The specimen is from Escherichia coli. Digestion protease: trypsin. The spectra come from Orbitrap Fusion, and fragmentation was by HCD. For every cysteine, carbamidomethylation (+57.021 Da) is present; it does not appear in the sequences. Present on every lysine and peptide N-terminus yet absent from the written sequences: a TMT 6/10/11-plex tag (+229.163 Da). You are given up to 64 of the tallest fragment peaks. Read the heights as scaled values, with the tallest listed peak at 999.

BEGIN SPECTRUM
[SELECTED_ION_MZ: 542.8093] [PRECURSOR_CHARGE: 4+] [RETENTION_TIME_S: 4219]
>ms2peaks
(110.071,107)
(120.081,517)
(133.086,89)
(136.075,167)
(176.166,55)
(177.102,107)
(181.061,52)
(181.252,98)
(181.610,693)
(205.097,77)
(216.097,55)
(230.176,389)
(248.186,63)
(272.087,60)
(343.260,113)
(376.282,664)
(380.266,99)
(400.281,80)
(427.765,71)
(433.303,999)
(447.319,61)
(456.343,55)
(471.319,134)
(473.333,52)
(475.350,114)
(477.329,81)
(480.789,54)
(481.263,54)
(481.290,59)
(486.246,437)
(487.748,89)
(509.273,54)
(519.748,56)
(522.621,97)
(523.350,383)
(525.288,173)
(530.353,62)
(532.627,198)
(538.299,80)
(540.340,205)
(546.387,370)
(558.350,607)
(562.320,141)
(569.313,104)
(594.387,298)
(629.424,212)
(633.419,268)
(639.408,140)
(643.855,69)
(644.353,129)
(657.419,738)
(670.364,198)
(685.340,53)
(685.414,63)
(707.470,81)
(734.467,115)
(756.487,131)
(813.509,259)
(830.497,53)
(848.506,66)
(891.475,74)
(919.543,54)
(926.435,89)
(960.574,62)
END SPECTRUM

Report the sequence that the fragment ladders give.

Neutral mass 2167.208 Da (precursor m/z 542.8093, 4+).

y ions, from the C-terminus, starting at water plus a proton (19.018):
y1 376.282: +357.264 = K(+229.16)
y2 433.303: +57.021 = G
y3 546.387: +113.084 = L/I
y4 633.419: +87.032 = S
y5 734.467: +101.048 = T
y6 848.506: +114.039 = N
y7 919.543: +71.037 = A
Difference between MH+ and the last y ion: 1248.67 = residues not identified by this step

b-ion series, N-terminus onward, starting at 1.007 (a proton):
b1 343.260: +342.253 = L/I with the terminal +229.16
b2 400.281: +57.021 = G
b3 471.319: +71.038 = A
b4 558.350: +87.031 = S
b5 657.419: +99.069 = V
b6 756.487: +99.068 = V
b7 813.509: +57.022 = G
b8 960.574: +147.065 = F

b 960.574 plus y 919.543 differs from the neutral mass plus two protons by 289.11 = residues not identified by this step

Combined: LGASVVGF[289.11]ANTSLGK. These steps give only the mass of each gap. Any L could be I.

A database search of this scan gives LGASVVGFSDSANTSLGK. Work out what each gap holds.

- SDS: calculated 289.091, observed 289.11
The peptide's calculated mass is 2167.189 Da.

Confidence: 99%
Identified fragments:
m/z 120.081: immonium F
m/z 343.260: b1
m/z 376.282: y1
m/z 400.281: b2
m/z 433.303: y2
m/z 471.319: b3
m/z 530.353: a4
m/z 538.299: p-H2O⁴⁺
m/z 540.340: b4-H2O
m/z 546.387: y3
m/z 558.350: b4
m/z 629.424: a5
m/z 633.419: y4
m/z 639.408: b5-H2O
m/z 657.419: b5
m/z 734.467: y5
m/z 756.487: b6
m/z 813.509: b7
m/z 830.497: y6-H2O
m/z 848.506: y6
m/z 919.543: y7
m/z 960.574: b8